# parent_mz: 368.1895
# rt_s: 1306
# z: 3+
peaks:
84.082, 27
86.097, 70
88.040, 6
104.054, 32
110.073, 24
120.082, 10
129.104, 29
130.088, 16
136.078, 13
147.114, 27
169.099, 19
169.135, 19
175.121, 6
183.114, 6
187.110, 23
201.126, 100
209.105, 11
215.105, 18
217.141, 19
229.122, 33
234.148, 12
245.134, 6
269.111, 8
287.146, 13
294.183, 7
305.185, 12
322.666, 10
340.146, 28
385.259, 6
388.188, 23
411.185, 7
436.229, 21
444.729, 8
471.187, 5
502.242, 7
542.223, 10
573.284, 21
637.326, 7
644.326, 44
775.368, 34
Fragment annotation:
- y1, 147.114
- y2, 234.148
- y3, 305.185
- y4, 436.229
- y5, 573.284
- y5^2, 287.146
- y6, 644.326
- y6^2, 322.666
- y7, 775.368
- y7^2, 388.188
- y8^2, 444.729
- y9^2, 502.242
- b2, 215.105
- y1-H2O, 129.104
- y1-NH3, 130.088
- a2, 187.110
- DL-CO internal, 201.126
- AH internal, 209.105
- LM-CO internal, 217.141
- DL internal, 229.122
- LM internal, 245.134
- HM internal, 269.111
- MAH internal, 340.146
- AHMA internal, 411.185
- MAHM internal, 471.187
- immonium K-NH3, 84.082
- immonium L/I, 86.097
- immonium D, 88.040
- immonium M, 104.054
- immonium H, 110.073
Peptide: VDLMAHMASK (prob. 0.99)
Formula: C46H79N13O14S2 | Theoretical neutral mass: 1101.5311 Da | Cleavages seen: 9 of 9 | From protein: Glyceraldehyde-3-phosphate dehydrogenase (GAPDH, P04406) | Taxon: Homo sapiens | Specificity: one end was not made by the enzyme

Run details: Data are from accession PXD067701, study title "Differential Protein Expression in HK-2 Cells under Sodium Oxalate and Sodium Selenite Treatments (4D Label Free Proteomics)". The sample originates from Homo sapiens. Sample details: strain: HK-2; material: cells; treatment: sodium oxalate. The digesting enzyme was trypsin. MS2 spectra: HCD, acquired on Q Exactive.